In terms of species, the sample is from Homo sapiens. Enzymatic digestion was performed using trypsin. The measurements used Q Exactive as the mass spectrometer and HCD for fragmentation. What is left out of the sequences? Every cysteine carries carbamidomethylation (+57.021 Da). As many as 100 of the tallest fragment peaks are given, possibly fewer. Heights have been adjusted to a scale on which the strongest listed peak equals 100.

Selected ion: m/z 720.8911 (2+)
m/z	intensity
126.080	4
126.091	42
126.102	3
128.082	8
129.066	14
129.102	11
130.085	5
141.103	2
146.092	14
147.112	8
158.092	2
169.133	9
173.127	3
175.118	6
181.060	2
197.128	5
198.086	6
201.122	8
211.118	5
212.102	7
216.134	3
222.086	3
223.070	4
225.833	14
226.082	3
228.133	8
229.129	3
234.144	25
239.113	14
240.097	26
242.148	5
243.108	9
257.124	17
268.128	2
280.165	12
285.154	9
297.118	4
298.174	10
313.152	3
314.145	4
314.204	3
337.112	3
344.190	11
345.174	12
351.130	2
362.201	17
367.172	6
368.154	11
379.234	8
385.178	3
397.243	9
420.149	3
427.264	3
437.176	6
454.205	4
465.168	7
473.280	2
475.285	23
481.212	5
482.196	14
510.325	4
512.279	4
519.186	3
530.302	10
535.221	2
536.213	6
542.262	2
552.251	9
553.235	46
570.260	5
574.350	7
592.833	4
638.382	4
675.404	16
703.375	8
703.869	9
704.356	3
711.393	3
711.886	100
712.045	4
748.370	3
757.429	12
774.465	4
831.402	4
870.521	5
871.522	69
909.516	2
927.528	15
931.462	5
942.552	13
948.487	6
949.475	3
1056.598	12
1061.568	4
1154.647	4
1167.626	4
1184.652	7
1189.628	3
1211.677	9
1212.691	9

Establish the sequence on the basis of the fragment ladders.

The precursor m/z of 720.8911 at charge 2+ translates to a neutral mass of 1439.768 Da.

Beginning at water plus a proton (19.018), read the y ions from the C-terminus:
y1 147.112: +128.094 = K
y2 234.144: +87.032 = S
y3 362.201: +128.057 = Q
y4 475.285: +113.084 = L/I
y5 574.350: +99.065 = V
y6 675.404: +101.054 = T
y7 774.465: +99.061 = V
y8 871.522: +97.057 = P
y9 942.552: +71.030 = A
y10 1056.598: +114.046 = N
y11 1184.652: +128.054 = Q
Intact peptide (MH+) less the final y ion: 256.12 = a mass that would fit Q + Q

The b ions, taken from the N-terminus, build up from a proton (1.007):
b2 257.124: +256.117 = a mass that would fit Q + Q
b3 385.178: +128.054 = Q
b5 570.260: +185.082 = maybe A + N, or G + Q; order not shown

Partial sequence: [gap 256.117]QNAPVTVLQSK. L = Leu or Ile.

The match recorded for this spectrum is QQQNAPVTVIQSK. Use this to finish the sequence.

256.117: QQ, 256.117 by calculation
Its calculated mass is 1439.773 Da, and the precursor gives 1439.768.

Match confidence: 99%
Fragment matches: 147.11: y1, 234.14: y2, 362.20: y3, 475.29: y4, 574.35: y5, 675.40: y6, 774.47: y7, 871.52: y8, 942.55: y9, 1056.60: y10, 1184.65: y11, 592.83: y11++, 257.12: b2, 385.18: b3, 570.26: b5, 129.10: y1-H2O, 130.09: y1-NH3, 216.13: y2-H2O, 344.19: y3-H2O, 345.17: y3-NH3, 427.26: y8-H2O++, 1167.63: y11-NH3, 239.11: b2-H2O, 240.10: b2-NH3, 367.17: b3-H2O, 368.15: b3-NH3, 481.21: b4-H2O, 482.20: b4-NH3, 552.25: b5-H2O, 553.24: b5-NH3, 748.37: b7-H2O, 948.49: b9-H2O, 949.48: b9-NH3, 1061.57: b10-H2O, 1189.63: b11-H2O, 229.13: a2, 542.26: a5, 711.89: precursor-H2O++, 169.13: PV-CO internal, 173.13: VT-CO internal, 197.13: PV internal, 201.12: VT internal, 242.15: IQ internal, 243.11: QN internal, 280.17: PVT-H2O internal, 298.17: PVT internal, 314.15: QNA internal, 314.20: TVI internal, 397.24: PVTV internal, 510.33: PVTVI internal, 638.38: PVTVIQ internal